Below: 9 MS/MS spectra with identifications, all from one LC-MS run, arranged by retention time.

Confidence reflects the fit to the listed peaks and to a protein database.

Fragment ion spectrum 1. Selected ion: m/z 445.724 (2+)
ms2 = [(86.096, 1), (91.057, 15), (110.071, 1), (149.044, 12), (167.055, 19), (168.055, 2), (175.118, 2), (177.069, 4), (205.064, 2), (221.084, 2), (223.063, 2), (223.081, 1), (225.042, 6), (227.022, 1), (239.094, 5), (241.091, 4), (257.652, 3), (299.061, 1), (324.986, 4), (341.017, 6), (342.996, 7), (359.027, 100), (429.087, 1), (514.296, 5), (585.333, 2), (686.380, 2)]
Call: TCTAPIER
Assignment confidence: 0.90
Close rivals: none close
Mods: none; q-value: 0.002; Precursor neutral mass: 889.433 Da
What each peak is: 175.118 (y1+); 514.296 (y4+); 257.652 (y4++); 585.333 (y5+); 686.380 (y6+); 205.064 (b2+); 177.069 (a2+); 86.096 (L/I immonium)

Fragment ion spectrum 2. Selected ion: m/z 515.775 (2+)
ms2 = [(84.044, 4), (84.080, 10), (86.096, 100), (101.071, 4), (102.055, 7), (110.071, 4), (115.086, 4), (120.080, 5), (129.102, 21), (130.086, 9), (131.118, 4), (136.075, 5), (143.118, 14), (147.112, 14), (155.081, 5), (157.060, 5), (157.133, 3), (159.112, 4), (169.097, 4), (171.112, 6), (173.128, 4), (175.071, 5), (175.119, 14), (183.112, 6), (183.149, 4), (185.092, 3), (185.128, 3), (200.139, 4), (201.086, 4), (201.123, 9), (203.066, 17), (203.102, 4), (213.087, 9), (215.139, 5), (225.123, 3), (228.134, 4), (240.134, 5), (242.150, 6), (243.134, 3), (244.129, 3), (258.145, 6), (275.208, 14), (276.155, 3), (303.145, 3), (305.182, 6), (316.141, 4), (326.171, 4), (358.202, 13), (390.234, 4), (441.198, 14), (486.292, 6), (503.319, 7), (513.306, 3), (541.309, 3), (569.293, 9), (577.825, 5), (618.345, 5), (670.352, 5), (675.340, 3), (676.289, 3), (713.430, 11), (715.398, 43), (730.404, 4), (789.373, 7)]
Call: SDIPDIDKK
Assignment confidence: 0.99
Close rivals: none close
Mods: none; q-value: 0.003; Precursor neutral mass: 1029.535 Da
What each peak is: 147.112 (y1+); 275.208 (y2+); 390.234 (y3+); 503.319 (y4+); 618.345 (y5+); 715.398 (y6+); 358.202 (y6++); 203.066 (b2+); 129.102 (y1-H2O+); 130.086 (y1-NH3+); 486.292 (y4-NH3+); 175.071 (a2+); 185.092 (internal PD-CO); 213.087 (internal PD); 244.129 (internal DK); 326.171 (internal DIP); 441.198 (internal DIPD); 569.293 (internal PDIDK); 84.080 (K-NH3 immonium); 86.096 (L/I immonium)

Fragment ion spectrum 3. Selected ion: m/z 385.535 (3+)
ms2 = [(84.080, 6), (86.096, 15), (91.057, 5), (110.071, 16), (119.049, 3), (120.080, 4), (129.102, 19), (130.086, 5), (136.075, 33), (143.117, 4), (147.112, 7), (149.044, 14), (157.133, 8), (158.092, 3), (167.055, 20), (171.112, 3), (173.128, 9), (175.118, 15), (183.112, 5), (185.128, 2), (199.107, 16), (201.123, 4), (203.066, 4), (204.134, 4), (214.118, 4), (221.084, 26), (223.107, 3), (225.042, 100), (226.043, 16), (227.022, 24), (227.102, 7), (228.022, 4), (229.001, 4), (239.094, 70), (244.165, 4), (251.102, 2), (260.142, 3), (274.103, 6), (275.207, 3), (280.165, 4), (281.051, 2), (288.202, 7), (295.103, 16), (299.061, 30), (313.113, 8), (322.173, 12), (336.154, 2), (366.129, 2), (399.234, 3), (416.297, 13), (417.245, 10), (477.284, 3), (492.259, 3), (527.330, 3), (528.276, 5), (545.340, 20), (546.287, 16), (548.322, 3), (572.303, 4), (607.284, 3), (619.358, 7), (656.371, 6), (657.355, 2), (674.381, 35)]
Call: YSDAVAAAMKK
Assignment confidence: 0.90
Close rivals: none close
Mods: none; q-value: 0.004; Precursor neutral mass: 1153.583 Da
What each peak is: 147.112 (y1+); 275.207 (y2+); 477.284 (y4+); 548.322 (y5+); 619.358 (y6+); 251.102 (b2+); 366.129 (b3+); 129.102 (y1-H2O+); 130.086 (y1-NH3+); 223.107 (a2+); 84.080 (K-NH3 immonium); 136.075 (Y immonium)

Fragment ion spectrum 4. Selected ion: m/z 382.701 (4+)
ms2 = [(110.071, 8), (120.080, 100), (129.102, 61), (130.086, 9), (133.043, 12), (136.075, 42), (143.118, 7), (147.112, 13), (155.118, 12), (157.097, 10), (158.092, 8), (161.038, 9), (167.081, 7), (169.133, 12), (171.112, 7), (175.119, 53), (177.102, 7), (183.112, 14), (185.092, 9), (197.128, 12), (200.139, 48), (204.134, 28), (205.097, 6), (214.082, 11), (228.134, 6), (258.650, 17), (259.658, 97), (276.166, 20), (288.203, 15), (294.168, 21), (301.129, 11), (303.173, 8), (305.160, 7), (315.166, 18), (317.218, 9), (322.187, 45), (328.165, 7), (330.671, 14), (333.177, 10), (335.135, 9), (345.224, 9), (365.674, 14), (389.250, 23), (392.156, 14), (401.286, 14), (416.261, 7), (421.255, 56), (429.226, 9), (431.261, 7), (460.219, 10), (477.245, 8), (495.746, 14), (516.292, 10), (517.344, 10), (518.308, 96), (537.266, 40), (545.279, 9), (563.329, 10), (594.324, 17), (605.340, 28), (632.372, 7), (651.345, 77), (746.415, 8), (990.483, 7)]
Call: FYKVDENDKITR
Assignment confidence: 0.99
Close rivals: none close
Mods: none; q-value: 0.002; Precursor neutral mass: 1526.775 Da
What each peak is: 175.119 (y1+); 276.166 (y2+); 389.250 (y3+); 517.344 (y4+); 632.372 (y5+); 746.415 (y6+); 990.483 (y8+); 495.746 (y8++); 545.279 (y9++); 158.092 (y1-NH3+); 429.226 (y7-H2O++); 120.080 (F immonium); 136.075 (Y immonium)

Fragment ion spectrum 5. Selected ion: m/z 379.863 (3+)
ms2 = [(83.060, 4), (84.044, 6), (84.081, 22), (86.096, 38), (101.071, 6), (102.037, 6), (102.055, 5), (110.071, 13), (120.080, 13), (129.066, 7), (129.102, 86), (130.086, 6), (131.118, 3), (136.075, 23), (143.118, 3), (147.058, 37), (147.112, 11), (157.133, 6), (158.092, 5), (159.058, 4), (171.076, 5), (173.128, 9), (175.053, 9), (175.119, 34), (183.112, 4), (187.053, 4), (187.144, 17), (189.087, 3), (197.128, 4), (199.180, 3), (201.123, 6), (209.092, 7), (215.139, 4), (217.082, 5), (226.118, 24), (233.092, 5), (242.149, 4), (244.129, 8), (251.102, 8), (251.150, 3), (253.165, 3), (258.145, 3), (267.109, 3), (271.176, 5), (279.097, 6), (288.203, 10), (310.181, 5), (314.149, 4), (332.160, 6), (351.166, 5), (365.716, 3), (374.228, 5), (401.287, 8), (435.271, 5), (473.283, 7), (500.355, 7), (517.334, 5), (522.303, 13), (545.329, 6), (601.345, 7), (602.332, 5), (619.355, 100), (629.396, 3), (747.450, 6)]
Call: ACTDKPSFIR
Assignment confidence: 0.99
Close rivals: none close
Mods: none; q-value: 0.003; Precursor neutral mass: 1136.567 Da
What each peak is: 175.119 (y1+); 288.203 (y2+); 435.271 (y3+); 522.303 (y4+); 619.355 (y5+); 310.181 (y5++); 747.450 (y6+); 374.228 (y6++); 175.053 (b2+); 158.092 (y1-NH3+); 271.176 (y2-NH3+); 601.345 (y5-H2O+); 602.332 (y5-NH3+); 365.716 (y6-NH3++); 147.058 (a2+); 189.087 (internal TD-CO); 217.082 (internal TD); 244.129 (internal DK); 314.149 (internal PSF-H2O); 332.160 (internal PSF); 84.081 (K-NH3 immonium); 86.096 (L/I immonium); 120.080 (F immonium)

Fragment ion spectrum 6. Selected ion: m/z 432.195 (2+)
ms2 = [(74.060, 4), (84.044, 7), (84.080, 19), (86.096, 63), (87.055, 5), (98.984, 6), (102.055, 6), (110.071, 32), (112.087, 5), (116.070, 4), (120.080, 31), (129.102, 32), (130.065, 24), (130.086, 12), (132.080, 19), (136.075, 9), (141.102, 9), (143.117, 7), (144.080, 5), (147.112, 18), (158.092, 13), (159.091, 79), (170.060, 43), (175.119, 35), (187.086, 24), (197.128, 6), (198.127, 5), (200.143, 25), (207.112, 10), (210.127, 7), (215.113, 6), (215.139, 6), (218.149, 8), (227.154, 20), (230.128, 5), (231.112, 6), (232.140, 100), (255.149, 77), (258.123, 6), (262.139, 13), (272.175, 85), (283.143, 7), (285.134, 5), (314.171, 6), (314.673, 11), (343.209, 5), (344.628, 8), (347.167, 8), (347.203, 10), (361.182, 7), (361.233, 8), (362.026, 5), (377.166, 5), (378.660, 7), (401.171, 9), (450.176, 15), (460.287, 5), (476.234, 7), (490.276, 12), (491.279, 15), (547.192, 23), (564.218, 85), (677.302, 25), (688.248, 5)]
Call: WINCDGR
Assignment confidence: 0.99
Close rivals: none close
Mods: none; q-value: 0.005; Precursor neutral mass: 862.375 Da
What each peak is: 175.119 (y1+); 232.140 (y2+); 347.167 (y3+); 450.176 (y4+); 564.218 (y5+); 677.302 (y6+); 158.092 (y1-NH3+); 215.113 (y2-NH3+); 547.192 (y5-NH3+); 272.175 (a2+); 86.096 (L/I immonium); 87.055 (N immonium); 112.087 (R-NH3 immonium); 159.091 (W immonium)

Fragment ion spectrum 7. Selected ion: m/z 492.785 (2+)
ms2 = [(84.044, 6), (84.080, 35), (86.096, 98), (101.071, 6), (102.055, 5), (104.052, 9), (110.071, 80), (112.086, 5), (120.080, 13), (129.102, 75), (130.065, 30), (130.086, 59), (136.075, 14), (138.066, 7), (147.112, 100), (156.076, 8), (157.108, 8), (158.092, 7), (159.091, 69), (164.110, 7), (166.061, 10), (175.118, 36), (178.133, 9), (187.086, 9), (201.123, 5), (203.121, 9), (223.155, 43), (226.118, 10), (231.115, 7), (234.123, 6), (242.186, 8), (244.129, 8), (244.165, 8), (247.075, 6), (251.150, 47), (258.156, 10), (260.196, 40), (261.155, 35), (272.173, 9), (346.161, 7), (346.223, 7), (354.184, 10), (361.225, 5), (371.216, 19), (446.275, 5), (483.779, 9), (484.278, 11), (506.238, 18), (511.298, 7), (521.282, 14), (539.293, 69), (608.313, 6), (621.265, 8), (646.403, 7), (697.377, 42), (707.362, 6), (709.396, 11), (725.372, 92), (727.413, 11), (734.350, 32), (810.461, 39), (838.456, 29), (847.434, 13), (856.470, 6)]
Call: RTPPSWLK
Assignment confidence: 0.90
Close rivals: none close
Mods: none; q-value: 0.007; Precursor neutral mass: 983.555 Da
What each peak is: 147.112 (y1+); 260.196 (y2+); 446.275 (y3+); 727.413 (y6+); 258.156 (b2+); 539.293 (b5+); 725.372 (b6+); 838.456 (b7+); 129.102 (y1-H2O+); 130.086 (y1-NH3+); 242.186 (y2-H2O+); 709.396 (y6-H2O+); 521.282 (b5-H2O+); 707.362 (b6-H2O+); 354.184 (b6-H2O++); 511.298 (a5+); 697.377 (a6+); 810.461 (a7+); 483.779 (prec-H2O++); 84.080 (K-NH3 immonium); 86.096 (L/I immonium); 112.086 (R-NH3 immonium); 159.091 (W immonium); 484.278 (prec-H2O++ isotope)

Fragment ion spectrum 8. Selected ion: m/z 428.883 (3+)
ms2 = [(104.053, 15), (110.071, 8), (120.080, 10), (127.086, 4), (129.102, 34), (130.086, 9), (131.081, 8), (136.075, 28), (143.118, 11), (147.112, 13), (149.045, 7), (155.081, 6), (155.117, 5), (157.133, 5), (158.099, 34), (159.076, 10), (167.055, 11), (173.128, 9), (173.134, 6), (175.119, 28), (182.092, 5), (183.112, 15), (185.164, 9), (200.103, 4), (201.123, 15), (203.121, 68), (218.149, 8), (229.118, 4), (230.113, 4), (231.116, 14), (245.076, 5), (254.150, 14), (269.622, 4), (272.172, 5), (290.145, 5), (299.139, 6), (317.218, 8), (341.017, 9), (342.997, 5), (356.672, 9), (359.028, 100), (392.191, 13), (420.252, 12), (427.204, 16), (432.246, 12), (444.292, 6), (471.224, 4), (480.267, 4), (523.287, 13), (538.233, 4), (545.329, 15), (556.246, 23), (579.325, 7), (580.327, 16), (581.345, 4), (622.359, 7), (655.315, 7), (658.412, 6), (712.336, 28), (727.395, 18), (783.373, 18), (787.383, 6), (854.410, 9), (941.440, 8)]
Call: MVLSAAGVEHDR
Assignment confidence: 0.99
Close rivals: none close
Mods: none; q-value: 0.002; Precursor neutral mass: 1283.627 Da
What each peak is: 175.119 (y1+); 290.145 (y2+); 427.204 (y3+); 556.246 (y4+); 655.315 (y5+); 712.336 (y6+); 356.672 (y6++); 783.373 (y7+); 392.191 (y7++); 854.410 (y8+); 941.440 (y9+); 471.224 (y9++); 231.116 (b2+); 538.233 (y4-H2O+); 269.622 (y4-H2O++); 203.121 (a2+); 200.103 (internal AAG); 230.113 (internal SAA); 104.053 (M immonium); 110.071 (H immonium)

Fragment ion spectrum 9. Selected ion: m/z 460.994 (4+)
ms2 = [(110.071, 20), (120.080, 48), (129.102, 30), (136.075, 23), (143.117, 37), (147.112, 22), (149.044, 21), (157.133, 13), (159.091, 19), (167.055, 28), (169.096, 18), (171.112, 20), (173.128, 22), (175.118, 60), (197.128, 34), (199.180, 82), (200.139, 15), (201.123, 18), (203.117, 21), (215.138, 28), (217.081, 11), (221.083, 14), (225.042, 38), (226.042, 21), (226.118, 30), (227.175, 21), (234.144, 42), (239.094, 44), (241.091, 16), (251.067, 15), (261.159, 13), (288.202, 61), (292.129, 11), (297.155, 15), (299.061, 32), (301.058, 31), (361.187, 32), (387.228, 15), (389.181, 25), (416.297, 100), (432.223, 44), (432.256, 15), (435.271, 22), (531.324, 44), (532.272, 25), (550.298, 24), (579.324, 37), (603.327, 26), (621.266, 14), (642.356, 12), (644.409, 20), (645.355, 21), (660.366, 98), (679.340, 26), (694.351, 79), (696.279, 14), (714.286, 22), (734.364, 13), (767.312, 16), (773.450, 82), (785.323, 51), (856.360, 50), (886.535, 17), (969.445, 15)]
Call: VAMDHASTAALLEDLRK
Assignment confidence: 0.90
Close rivals: none close
Mods: none; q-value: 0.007; Precursor neutral mass: 1839.947 Da
What each peak is: 147.112 (y1+); 416.297 (y3+); 531.324 (y4+); 660.366 (y5+); 773.450 (y6+); 387.228 (y6++); 886.535 (y7+); 171.112 (b2+); 129.102 (y1-H2O+); 200.139 (y3-NH3++); 642.356 (y5-H2O+); 143.117 (a2+); 110.071 (H immonium)

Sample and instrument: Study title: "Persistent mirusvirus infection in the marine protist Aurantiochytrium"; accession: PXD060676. The protease here was trypsin. Instrument: Orbitrap Fusion Lumos; fragmentation: HCD.